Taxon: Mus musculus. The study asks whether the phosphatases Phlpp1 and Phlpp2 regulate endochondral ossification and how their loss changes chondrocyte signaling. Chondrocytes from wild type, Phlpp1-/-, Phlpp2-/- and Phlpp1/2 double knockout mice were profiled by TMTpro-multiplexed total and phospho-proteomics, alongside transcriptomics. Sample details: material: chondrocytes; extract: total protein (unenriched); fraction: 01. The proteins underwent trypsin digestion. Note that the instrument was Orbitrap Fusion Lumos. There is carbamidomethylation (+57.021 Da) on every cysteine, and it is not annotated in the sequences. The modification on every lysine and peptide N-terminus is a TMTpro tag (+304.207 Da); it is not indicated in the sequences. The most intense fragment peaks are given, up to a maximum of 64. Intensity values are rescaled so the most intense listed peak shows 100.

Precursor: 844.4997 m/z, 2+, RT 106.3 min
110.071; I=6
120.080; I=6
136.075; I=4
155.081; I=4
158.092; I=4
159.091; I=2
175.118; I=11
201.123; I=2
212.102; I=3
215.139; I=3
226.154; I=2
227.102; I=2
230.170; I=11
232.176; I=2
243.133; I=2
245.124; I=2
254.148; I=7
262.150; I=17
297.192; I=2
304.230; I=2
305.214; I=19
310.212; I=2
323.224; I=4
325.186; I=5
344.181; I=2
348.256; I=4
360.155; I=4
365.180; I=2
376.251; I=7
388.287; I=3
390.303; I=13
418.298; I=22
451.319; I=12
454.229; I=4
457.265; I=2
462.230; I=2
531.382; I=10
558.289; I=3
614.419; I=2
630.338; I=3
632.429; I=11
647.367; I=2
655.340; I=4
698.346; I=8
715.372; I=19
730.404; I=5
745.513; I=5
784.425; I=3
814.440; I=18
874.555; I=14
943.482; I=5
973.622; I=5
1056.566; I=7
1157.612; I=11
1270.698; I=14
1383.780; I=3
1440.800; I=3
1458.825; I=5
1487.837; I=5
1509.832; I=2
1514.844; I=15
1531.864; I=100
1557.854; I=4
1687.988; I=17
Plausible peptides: {"LLTLEVPGVAESR": "near certain"}
Mods: only the fixed ones
Theoretical neutral mass: 1686.9841 Da
Error: +0.5 ppm
Intensity explained: 51%
Bonds covered: 9 of 12
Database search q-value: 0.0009
Organism: Mus musculus
Observed mass: 1686.985 Da
Order not shown by the fragments: P7-V9, A10-E11
Peak assignments: y1-NH3+ at 158.092, y1+ at 175.118, y2-NH3+ at 245.124, int(VPG) at 254.148, y2+ at 262.150, intact tag at 305.214, int(PGVA) at 325.186, int(TLE) at 344.181, a1+ at 390.303, b1+ at 418.298, int(PGVAE) at 454.229, int(LTLE) at 457.265, y4+ at 462.230, b2+ at 531.382, b3-H2O+ at 614.419, b3+ at 632.429, y7-NH3+ at 698.346, y7+ at 715.372, b4+ at 745.513, y8+ at 814.440, b5+ at 874.555, y9+ at 943.482, b6+ at 973.622, y10+ at 1056.566, y11+ at 1157.612, y12+ at 1270.698, parent+ at 1687.988